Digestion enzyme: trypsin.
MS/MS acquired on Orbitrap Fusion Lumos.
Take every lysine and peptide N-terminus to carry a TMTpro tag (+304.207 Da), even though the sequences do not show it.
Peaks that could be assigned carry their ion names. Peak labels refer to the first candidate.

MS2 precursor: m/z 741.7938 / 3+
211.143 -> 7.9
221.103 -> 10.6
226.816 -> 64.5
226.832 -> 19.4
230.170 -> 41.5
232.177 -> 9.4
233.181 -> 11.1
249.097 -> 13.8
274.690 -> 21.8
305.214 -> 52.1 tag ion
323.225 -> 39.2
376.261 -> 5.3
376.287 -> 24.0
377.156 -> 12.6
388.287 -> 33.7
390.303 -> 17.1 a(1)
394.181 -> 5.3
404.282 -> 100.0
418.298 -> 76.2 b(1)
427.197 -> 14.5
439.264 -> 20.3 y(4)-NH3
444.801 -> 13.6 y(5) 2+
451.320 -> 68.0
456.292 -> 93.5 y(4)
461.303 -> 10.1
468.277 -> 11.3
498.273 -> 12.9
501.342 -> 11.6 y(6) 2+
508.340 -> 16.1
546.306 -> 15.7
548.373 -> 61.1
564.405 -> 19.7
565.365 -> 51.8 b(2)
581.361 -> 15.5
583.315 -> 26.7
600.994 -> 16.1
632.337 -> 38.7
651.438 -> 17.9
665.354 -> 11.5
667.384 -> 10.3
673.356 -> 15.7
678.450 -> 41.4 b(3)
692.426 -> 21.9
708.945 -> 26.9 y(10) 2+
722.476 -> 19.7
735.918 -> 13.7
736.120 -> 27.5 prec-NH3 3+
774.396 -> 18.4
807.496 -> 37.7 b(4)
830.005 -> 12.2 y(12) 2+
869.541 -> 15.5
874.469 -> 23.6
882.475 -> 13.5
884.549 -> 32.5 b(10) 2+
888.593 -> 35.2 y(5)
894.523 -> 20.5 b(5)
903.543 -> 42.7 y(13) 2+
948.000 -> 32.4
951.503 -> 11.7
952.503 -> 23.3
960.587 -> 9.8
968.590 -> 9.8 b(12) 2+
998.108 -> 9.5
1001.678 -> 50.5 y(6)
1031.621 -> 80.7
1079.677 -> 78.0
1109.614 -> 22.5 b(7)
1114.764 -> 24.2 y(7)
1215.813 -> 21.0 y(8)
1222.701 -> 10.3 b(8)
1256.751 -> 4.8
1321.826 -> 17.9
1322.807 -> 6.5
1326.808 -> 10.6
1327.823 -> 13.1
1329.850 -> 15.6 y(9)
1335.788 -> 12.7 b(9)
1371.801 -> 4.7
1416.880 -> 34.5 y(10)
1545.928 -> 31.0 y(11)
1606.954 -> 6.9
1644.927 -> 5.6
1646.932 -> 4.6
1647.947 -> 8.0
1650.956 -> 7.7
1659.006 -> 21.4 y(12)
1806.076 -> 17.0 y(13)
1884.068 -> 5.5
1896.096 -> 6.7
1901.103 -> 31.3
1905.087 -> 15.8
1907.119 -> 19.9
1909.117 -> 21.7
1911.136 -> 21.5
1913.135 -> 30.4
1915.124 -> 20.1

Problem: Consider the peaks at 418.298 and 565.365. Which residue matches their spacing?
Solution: Delta = 147.067; match: phenylalanine (F) (residue mass 147.068).

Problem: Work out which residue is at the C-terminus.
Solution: Arginine, written R.

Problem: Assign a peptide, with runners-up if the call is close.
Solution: LFLESNTILKPAIR
Assignment confidence: 0.99
Not ruled out: none in contention
Looks chimeric with: VPIFASIK, 2+, precursor 741.98. Ions: y(1) 451.320, y(2) 564.405, y(3) 651.438, y(4) 722.476, y(5) 869.541, y(7) 1079.677